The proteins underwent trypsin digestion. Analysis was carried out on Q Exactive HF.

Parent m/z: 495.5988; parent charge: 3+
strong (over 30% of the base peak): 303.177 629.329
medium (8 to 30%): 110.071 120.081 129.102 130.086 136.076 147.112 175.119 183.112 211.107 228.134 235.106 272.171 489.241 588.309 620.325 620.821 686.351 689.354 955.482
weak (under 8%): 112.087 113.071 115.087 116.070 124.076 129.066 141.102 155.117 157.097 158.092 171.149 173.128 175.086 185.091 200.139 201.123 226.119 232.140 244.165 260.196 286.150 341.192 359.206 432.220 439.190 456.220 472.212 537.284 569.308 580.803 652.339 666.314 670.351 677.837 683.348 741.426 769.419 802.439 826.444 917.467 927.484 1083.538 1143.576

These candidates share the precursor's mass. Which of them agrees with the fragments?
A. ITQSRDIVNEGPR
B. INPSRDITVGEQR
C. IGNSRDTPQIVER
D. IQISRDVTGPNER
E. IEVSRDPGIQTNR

Answer: B
Matching b and y ions: 3 for A, 14 for B, 3 for C, 2 for D and 3 for E.

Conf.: 0.99
Peak annotations: 112.087 = imm R-NH3, 129.102 = VG-CO internal, 157.097 = VG internal, 158.092 = y1-NH3, 173.128 = TV-CO internal, 175.119 = y1, 183.112 = TV-H2O internal, 185.091 = PS internal, 200.139 = a2, 201.123 = TV internal, 211.107 = b2-NH3, 228.134 = b2, 286.150 = y2-NH3, 303.177 = y2, 341.192 = PSR internal, 432.220 = y3, 456.220 = PSRD internal, 472.212 = y4-NH3, 489.241 = y4, 537.284 = y9++, 580.803 = y10++, 588.309 = y5, 620.325 = y11-H2O++, 620.821 = y11-NH3++, 629.329 = y11++, 666.314 = b6-NH3, 670.351 = PSRDIT internal, 677.837 = y12-NH3++, 683.348 = b6, 686.351 = y12++, 689.354 = y6, 802.439 = y7, 917.467 = y8, 1143.576 = y10-NH3